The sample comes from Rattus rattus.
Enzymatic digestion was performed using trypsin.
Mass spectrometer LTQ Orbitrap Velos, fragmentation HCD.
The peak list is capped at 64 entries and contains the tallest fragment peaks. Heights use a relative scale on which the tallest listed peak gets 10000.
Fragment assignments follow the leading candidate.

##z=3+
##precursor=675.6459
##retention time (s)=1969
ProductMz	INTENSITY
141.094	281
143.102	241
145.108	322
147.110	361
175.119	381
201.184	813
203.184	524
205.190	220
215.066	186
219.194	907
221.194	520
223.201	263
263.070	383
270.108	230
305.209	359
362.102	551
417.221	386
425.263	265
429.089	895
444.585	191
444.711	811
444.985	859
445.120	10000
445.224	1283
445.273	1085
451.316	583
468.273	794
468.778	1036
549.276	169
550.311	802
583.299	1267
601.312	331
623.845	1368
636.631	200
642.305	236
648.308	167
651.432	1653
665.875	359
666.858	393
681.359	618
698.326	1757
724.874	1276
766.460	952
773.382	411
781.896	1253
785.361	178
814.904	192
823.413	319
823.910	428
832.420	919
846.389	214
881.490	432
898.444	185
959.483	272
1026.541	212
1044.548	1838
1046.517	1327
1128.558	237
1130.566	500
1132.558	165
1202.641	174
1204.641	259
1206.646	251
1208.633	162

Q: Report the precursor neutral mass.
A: Computed: 2023.916 Da. Method: (m/z − 1.00728) × 3.

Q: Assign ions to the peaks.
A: 175.119 [y1+ +R] | 417.221 [y3+ +NQ] | 425.263 [y4++ +K[+304.2054]] | 468.778 [y5++ +S] | 550.311 [y6++ +Y] | 623.845 [y7++ +F] | 681.359 [y8++ +D] | 724.874 [y9++ +S] | 781.896 [y10++ +N] | 832.420 [y11++ +T] | 215.066 [b2+ +[+42.0106]-GD] | 362.102 [b3+ +M[+15.9949]] | 773.382 [y10-NH3++] | 823.413 [y11-H2O++] | 823.910 [y11-NH3++] | 305.209 [intact tag]

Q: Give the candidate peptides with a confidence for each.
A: [+42.0106]-GDM[+15.9949]TNSDFYSK[+304.2054]NQR (0.99)

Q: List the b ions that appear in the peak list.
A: b2 and b3.

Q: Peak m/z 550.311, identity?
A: Peak at m/z 550.311, assigned y6++: the last 6 residues (YSKNQR), charge 2+.

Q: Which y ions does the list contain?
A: y1, y3, y4, y5, y6, y7, y8, y9, y10 and y11.